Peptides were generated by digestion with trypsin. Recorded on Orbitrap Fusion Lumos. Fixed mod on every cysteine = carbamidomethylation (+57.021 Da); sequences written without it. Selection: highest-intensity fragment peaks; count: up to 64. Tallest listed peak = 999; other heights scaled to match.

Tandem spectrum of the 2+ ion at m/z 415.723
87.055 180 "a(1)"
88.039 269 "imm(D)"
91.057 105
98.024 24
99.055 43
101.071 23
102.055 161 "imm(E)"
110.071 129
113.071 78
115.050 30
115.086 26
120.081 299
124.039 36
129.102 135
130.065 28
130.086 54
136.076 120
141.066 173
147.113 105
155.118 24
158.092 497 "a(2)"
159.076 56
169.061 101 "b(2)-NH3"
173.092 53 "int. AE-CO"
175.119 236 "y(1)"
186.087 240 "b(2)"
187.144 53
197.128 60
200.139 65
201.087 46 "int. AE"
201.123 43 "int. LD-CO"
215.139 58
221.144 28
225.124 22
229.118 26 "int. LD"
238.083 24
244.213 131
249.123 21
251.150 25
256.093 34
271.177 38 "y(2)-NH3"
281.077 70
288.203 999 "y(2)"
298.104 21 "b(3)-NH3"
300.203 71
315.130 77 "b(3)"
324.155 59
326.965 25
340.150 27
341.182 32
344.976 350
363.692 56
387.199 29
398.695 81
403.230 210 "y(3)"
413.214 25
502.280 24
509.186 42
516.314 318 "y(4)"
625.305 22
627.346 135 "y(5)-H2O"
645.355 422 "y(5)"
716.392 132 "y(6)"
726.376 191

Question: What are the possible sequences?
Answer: NAELDIR
P(correct): 0.99